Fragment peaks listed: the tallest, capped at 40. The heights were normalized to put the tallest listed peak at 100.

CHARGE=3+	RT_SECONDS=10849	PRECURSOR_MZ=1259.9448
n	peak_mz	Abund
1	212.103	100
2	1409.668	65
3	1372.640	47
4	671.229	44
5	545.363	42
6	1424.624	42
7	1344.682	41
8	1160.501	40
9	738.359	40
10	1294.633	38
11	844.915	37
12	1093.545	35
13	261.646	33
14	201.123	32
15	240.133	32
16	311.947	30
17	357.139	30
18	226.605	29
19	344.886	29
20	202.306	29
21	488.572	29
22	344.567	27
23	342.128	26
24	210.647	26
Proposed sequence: SIGVAEM[Oxidation]DGHFVISFLEAPNPAANASM[Oxidation]EEWTLALK, probability 0.60
Neutral mass: 3776.813 Da
Peaks accounted for:
201.123 → b2
240.133 → b3-H2O
545.363 → y5
1160.501 → b11
1294.633 → y11
1344.682 → y12-CH4SO

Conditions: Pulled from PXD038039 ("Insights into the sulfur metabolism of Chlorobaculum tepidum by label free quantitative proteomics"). Taxon: Chlorobaculum tepidum TLS. Experimental condition: material: whole cell lysate; time: 40 hours post incubation. Digestion protease: trypsin. MS/MS fragmentation: HCD.